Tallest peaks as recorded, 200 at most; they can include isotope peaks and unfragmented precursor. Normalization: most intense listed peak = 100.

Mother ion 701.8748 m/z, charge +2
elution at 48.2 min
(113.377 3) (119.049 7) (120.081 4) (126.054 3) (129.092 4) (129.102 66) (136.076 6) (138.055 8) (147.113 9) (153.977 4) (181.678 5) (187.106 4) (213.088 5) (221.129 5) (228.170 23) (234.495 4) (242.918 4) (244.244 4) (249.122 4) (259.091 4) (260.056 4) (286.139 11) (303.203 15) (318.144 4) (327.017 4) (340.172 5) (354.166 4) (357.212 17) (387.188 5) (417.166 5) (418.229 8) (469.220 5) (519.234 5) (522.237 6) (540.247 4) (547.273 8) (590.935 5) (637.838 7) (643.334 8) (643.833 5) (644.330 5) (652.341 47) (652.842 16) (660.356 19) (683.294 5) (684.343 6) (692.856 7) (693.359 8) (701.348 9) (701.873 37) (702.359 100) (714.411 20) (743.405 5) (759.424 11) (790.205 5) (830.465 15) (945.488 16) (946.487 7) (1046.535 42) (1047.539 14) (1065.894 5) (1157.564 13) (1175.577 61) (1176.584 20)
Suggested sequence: VKETDAVIEDGVK
Assignment confidence: 0.99
Formula: C60H103N15O23
Precursor error: -0.1 ppm
Explained intensity: 62%
Peak assignments:
147.113 y1
303.203 y3
418.229 y4
547.273 y5
660.356 y6
759.424 y7
830.465 y8
945.488 y9
1046.535 y10
1175.577 y11
652.341 y12++
228.170 b2
357.212 b3
1157.564 b11
129.102 y1-H2O
643.334 y6-NH3
693.359 parent-NH3++
701.873 parent++
286.139 internal DAV
387.188 internal TDAV
652.842 y12++ M+1
946.487 y9 M+1
1047.539 y10 M+1
1176.584 y11 M+1

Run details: The analysed material came from Arabidopsis thaliana. Protein cleavage by trypsin. The experiment used LTQ Orbitrap as its mass spectrometer.